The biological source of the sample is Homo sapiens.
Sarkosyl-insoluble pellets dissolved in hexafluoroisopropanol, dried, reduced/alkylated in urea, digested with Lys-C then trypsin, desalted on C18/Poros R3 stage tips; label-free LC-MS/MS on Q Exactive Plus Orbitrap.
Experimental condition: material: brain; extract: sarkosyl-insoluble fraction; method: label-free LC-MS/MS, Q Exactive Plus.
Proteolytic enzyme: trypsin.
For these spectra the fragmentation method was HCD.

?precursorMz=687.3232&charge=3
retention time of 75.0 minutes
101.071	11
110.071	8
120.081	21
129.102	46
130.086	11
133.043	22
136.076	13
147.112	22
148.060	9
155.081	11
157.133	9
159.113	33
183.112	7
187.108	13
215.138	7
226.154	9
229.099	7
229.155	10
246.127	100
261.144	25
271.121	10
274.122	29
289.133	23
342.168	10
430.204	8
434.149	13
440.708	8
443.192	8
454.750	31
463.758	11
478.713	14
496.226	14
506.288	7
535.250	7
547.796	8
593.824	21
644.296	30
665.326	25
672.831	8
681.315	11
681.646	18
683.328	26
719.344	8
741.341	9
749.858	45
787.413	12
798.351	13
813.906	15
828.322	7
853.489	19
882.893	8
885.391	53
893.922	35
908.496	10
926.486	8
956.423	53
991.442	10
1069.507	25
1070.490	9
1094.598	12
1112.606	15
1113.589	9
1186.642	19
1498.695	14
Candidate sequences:
  C(cam)IC(cam)KPGFQLASDGRYC(cam)K, high, 99%
Modified residues: carbamidomethylation on C1, carbamidomethylation on C3 and carbamidomethylation on C16; Molecular formula: C87H138N26O26S3; Monoisotopic mass: 2058.9438 Da; Bond coverage: 10 of 16; Organism: Homo sapiens; Order not shown by the fragments: C1-I2, P5-G6, F7-Q8, G13-C16
Ion assignments: 147.112 y1 +K; 683.328 y5; 342.168 y5(2+); 798.351 y6 +D; 885.391 y7 +S; 443.192 y7(2+); 956.423 y8 +A; 478.713 y8(2+); 1069.507 y9 +L; 535.250 y9(2+); 672.831 y11(2+) +FQ; 1498.695 y13 +PG; 749.858 y13(2+); 813.906 y14(2+) +K; 893.922 y15(2+) +C(cam); 274.122 b2 +C(cam)I; 434.149 b3 +C(cam); 991.442 b8; 496.226 b8(2+); 129.102 y1-18; 130.086 y1-17; 289.133 y2-18; 741.341 y13-17(2+); 133.043 a1; 246.127 a2; 681.315 precursor-18(3+); 681.646 precursor-17(3+); 155.081 int PG; 226.154 int KP; 430.204 int PGFQ; 101.071 Imm-Q; 120.081 Imm-F; 136.076 Imm-Y